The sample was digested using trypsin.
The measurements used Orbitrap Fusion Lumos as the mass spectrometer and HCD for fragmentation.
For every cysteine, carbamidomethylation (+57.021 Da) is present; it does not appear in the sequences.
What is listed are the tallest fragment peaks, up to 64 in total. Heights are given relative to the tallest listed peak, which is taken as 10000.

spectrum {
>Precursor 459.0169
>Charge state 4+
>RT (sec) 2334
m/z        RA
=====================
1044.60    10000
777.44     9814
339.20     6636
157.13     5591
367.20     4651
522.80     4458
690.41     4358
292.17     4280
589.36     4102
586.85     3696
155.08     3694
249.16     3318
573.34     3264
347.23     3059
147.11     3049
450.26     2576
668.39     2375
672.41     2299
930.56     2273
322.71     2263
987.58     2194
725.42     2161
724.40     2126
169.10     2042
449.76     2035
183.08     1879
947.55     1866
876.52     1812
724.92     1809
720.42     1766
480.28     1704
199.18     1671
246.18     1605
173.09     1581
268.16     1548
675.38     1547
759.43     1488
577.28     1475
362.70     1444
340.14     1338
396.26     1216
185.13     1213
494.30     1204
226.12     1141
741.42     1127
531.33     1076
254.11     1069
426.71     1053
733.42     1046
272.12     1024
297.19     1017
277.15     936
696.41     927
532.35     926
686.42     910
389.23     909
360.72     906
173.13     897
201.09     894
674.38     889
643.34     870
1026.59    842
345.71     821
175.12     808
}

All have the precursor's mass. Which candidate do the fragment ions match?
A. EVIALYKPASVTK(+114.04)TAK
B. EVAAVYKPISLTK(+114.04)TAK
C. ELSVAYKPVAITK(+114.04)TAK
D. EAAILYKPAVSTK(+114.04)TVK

D, i.e. EAAILYKPAVSTK(+114.04)TVK. Counting the matched b and y ions gives 1 for A, 1 for B, 1 for C and 17 for D.

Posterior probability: 99%
Fragment assignments:
147.11,y1 +K
246.18,y2 +V
347.23,y3 +T
589.36,y4 +K(+114.04)
690.41,y5 +T
345.71,y5(2+)
777.44,y6 +S
389.23,y6(2+)
876.52,y7 +V
947.55,y8 +A
1044.60,y9 +P
522.80,y9(2+)
586.85,y10(2+) +K
668.39,y11(2+) +Y
724.92,y12(2+) +L
201.09,b2 +EA
272.12,b3 +A
672.41,y5-H2O
759.43,y6-H2O
1026.59,y9-H2O
183.08,b2-H2O
254.11,b3-H2O
367.20,b4-H2O
480.28,b5-H2O
643.34,b6-H2O
173.09,a2
157.13,int AI-CO
169.10,int PA
185.13,int AI
249.16,int LY-CO
268.16,int PAV
277.15,int LY
292.17,int YK
297.19,int KPA
396.26,int KPAV
725.42,y12(2+) M+1